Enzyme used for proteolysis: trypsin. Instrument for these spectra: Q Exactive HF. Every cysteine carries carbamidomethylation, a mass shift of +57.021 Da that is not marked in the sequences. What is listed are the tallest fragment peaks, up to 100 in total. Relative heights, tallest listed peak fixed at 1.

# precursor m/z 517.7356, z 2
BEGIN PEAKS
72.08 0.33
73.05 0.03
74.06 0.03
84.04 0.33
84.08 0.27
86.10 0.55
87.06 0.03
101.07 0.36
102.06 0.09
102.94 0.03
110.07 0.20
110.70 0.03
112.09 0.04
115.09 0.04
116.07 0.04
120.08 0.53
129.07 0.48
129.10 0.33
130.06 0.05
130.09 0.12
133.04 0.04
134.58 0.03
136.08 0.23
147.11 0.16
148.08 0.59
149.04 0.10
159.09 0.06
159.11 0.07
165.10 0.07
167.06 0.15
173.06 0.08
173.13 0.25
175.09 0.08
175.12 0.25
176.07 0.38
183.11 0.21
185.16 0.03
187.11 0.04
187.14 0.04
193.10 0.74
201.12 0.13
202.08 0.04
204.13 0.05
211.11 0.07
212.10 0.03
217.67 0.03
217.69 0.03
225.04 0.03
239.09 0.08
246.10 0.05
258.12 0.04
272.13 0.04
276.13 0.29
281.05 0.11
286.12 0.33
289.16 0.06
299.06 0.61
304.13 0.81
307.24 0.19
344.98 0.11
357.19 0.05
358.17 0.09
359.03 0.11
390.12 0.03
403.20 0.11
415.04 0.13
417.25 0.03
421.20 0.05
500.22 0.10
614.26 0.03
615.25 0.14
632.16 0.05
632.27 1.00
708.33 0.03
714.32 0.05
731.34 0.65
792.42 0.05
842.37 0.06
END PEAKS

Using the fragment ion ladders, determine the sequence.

Given a precursor m/z of 517.7356 and a charge of 2+, the neutral mass equals 1033.457 Da.

y series, C-terminal end first, starting from the mass of water plus a proton (19.018):
y1 175.12: +156.10 = R
y2 289.16: +114.04 = N
y? 731.34: +442.18 = a stretch that the mass alone does not identify
Last y -> MH+ (whole peptide): 303.12 = a mass that would fit M(+15.99) + R

b ladder (N-terminus first), start = proton (1.007):
b1 176.07: +175.06 = F with the terminal +27.99
b2 304.13: +128.06 = Q
b? 632.27: +328.14 = a stretch that the mass alone does not identify
From the final b ion to the whole peptide (MH+ minus water): 384.18 = a stretch that the mass alone does not identify

b 632.27 plus y 289.16 differs from the neutral mass plus two protons by 114.04 = N

Combined: [+27.9949]-FQ(328.14 Da)NNR. These steps give only the mass of each gap.

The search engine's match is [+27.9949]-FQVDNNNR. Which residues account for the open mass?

- VDN: calculated 328.138, observed 328.14
The whole peptide comes to 1033.458 Da, against 1033.457 measured.

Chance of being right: 0.90
Fragment annotation: 175.12 y1, 289.16 y2, 731.34 y6, 176.07 b1, 304.13 b2, 632.27 b5, 272.13 y2-NH3, 714.32 y6-NH3, 842.37 y7-NH3, 421.20 y7-H2O²⁺, 286.12 b2-H2O, 614.26 b5-H2O, 148.08 a1, 276.13 a2, 72.08 Imm-V, 84.04 Imm-Q-NH3, 87.06 Imm-N, 101.07 Imm-Q, 112.09 Imm-R-NH3, 120.08 Imm-F